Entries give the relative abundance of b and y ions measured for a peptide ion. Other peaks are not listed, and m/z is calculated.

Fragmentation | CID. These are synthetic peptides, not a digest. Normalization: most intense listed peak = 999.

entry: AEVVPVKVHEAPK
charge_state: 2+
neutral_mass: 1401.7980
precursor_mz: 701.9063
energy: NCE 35
m_z: [201.087, 244.166, 300.155, 315.203, 362.224, 399.224, 404.737, 444.245, 454.272, 480.287, 496.277, 502.798, 552.332, 580.327, 581.304, 595.345, 601.866, 628.854, 666.388, 680.373, 723.440, 808.468, 822.508, 907.536, 959.567, 1004.589, 1088.610, 1103.657, 1159.647, 1202.726, 1256.700, 1331.768]
h: [33, 56, 210, 53, 1, 66, 10, 27, 7, 4, 15, 458, 170, 26, 49, 12, 133, 15, 33, 85, 4, 63, 38, 34, 31, 999, 91, 42, 169, 16, 7, 1]
label: ["b2", "y2", "b3", "y3", "b7^2", "b4", "y7^2", "y4", "y8^2", "b9^2", "b5", "y9^2", "y10^2", "b11^2", "y5", "b6", "y11^2", "b12^2", "y12^2", "y6", "b7", "y7", "b8", "y8", "b9", "y9", "b10", "y10", "b11", "y11", "b12", "y12"]

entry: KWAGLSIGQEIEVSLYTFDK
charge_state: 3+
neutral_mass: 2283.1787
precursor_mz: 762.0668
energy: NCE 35
m_z: [222.124, 262.140, 315.182, 322.182, 337.163, 386.219, 407.235, 409.208, 437.221, 443.240, 471.264, 486.755, 510.256, 535.785, 551.277, 556.324, 592.327, 607.819, 643.356, 656.848, 672.340, 673.319, 706.383, 736.369, 749.899, 756.440, 786.403, 806.441, 813.462, 821.422, 864.938, 873.435, 887.972, 921.480, 938.496, 941.520, 949.991, 972.504, 985.509, 1012.030, 1070.563, 1101.546, 1183.647, 1214.630, 1312.690, 1343.673, 1411.758, 1528.753, 1611.874, 1898.975]
h: [2, 71, 32, 9, 2, 63, 25, 214, 13, 37, 53, 38, 503, 181, 50, 321, 234, 76, 153, 292, 125, 907, 571, 146, 239, 11, 454, 285, 95, 58, 98, 999, 392, 58, 347, 95, 39, 586, 52, 399, 271, 559, 76, 103, 52, 22, 8, 11, 4, 2]
label: ["b4^2", "y2", "b2", "b6^2", "y5^2", "b3", "b8^2", "y3", "y7^2", "b4", "b9^2", "y8^2", "y4", "b10^2", "y9^2", "b5", "b11^2", "y10^2", "b6", "b12^2", "y11^2", "y5", "b13^2", "y12^2", "b14^2", "b7", "y6", "b15^2", "b8", "y14^2", "y15^2", "y7", "b16^2", "y16^2", "b17^2", "b9", "y17^2", "y8", "y18^2", "b18^2", "b10", "y9", "b11", "y10", "b12", "y11", "b13", "y13", "b15", "y17"]

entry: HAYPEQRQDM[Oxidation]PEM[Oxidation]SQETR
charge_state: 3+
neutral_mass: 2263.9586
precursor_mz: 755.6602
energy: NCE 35
m_z: [235.113, 276.167, 310.654, 372.167, 384.171, 405.209, 497.219, 505.744, 563.257, 570.737, 598.262, 620.300, 636.775, 685.301, 692.279, 726.321, 749.823, 767.335, 770.330, 834.359, 866.856, 882.422, 898.881, 930.886, 993.431, 995.407, 1010.480, 1125.507, 1140.466, 1272.543, 1369.595, 1383.552, 1498.638]
h: [19, 453, 27, 682, 13, 10, 27, 43, 999, 53, 307, 140, 459, 150, 62, 110, 79, 152, 88, 597, 57, 36, 140, 94, 431, 567, 62, 99, 873, 109, 18, 27, 8]
label: ["b4^2", "y2", "y5^2", "b3", "y6^2", "y3", "y8^2", "b8^2", "b9^2", "y9^2", "b5", "y5", "b10^2", "b11^2", "y11^2", "b6", "b12^2", "y6", "y12^2", "y13^2", "b14^2", "b7", "y14^2", "b15^2", "y8", "b16^2", "b8", "b9", "y9", "b10", "b11", "y11", "b12"]